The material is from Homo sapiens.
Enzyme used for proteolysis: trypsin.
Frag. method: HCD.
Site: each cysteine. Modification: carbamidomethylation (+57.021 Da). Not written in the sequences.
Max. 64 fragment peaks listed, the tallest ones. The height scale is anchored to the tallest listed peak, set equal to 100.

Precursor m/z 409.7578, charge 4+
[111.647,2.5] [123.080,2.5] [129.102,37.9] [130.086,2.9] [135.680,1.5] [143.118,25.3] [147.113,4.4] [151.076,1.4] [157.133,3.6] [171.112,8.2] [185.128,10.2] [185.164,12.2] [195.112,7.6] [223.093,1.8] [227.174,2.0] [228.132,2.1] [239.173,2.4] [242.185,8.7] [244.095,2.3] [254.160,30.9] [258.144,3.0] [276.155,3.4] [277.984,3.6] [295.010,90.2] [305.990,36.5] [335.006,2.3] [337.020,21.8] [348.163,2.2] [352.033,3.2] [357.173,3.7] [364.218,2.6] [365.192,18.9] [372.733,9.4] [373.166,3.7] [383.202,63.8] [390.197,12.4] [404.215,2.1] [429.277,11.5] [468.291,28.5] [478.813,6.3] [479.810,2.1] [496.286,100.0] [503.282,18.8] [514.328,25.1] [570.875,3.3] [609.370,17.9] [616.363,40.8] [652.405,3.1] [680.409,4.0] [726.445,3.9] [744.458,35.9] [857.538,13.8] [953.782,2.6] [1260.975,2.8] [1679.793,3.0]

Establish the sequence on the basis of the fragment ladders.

In neutral form, the 4+ precursor at m/z 409.7578 has a mass of 1635.002 Da.

We read the y series from the C-terminus, starting from water plus a proton (19.018):
y1 147.113: +128.095 = K
y2 276.155: +129.042 = E
y3 390.197: +114.042 = N
y4 503.282: +113.085 = L/I
y5 616.363: +113.081 = L/I
y6 744.458: +128.095 = K
y7 857.538: +113.080 = L/I
The last y ion falls 778.47 short of MH+, which corresponds to an open gap

The b ladder begins at 1.007 (a proton) and is read from the N-terminus:
b2 254.160: +253.153 = a gap (could be P + R, in either order)
b3 383.202: +129.042 = E
b4 496.286: +113.084 = L/I
b5 609.370: +113.084 = L/I
b6 680.409: +71.039 = A

Joining the ladders at b 680.409 and y 857.538: 99.07 = V

Partial sequence: [gap 253.153]ELLAVLKLLNEK. L is written for L/I.

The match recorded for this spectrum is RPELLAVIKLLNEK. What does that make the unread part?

RP accounts for the 253.153 gap (calc. 253.154).
The whole peptide comes to 1635.008 Da, against 1635.002 measured.

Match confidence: 0.99
Assigned peaks: 129.102 -> y1-H2O, 130.086 -> y1-NH3, 143.118 -> int(AV-CO), 147.113 -> y1, 157.133 -> int(LA-CO), 171.112 -> int(AV), 185.128 -> int(LA), 227.174 -> int(LL), 228.132 -> int(LN), 242.185 -> int(IK), 254.160 -> b2, 258.144 -> y2-H2O, 276.155 -> y2, 357.173 -> int(LNE), 364.218 -> y6-NH3++, 365.192 -> b3-H2O, 372.733 -> y6++, 373.166 -> y3-NH3, 383.202 -> b3, 390.197 -> y3, 429.277 -> y7++, 468.291 -> a4, 478.813 -> y8++, 496.286 -> b4, 503.282 -> y4, 514.328 -> y9++, 570.875 -> y10++, 609.370 -> b5, 616.363 -> y5, 680.409 -> b6, 726.445 -> y6-H2O, 744.458 -> y6, 857.538 -> y7